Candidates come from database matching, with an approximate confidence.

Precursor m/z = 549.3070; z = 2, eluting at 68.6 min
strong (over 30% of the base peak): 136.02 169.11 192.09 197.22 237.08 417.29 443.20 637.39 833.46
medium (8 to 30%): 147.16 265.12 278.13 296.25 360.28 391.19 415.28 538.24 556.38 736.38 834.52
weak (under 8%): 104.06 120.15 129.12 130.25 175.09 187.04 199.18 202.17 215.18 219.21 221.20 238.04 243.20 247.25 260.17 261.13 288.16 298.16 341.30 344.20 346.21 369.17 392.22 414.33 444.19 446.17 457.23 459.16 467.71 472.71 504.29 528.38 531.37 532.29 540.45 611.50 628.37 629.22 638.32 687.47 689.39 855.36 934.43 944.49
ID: YTPVVFIMK
How sure: 0.99
Close rivals: none close
Modifications: none
Molecular formula: C54H84N10O12S
Error: +0.3 ppm
Explained intensity: 58%
Backbone bonds with an ion: 8 of 8
Precursor neutral mass: 1096.599 Da
Residues whose order the peaks leave open: none
Matched peaks: y1 at 147.16; y2 at 278.13; y3 at 391.19; y4 at 538.24; y5 at 637.39; y6 at 736.38; y7 at 833.46; y7(2+) at 417.29; y8(2+) at 467.71; b2 at 265.12; y1-18 at 129.12; y2-18 at 260.17; y2-17 at 261.13; b3-18 at 344.20; b4-18 at 443.20; b6-18 at 689.39; a2 at 237.08; a5 at 532.29; immonium M at 104.06; immonium F at 120.15; y3 isotope at 392.22; b4-18 isotope at 444.19; y5 isotope at 638.32; y7 isotope at 834.52

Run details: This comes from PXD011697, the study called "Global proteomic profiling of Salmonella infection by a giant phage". Material from Salmonella phage SPN3US was analysed. Conditions of this sample: material: cells; medium: M9CA medium with glucose. The proteins were cleaved with trypsin. Analysis was carried out on Orbitrap Fusion Lumos. Expect fragment mass errors of up to 0.5 m/z.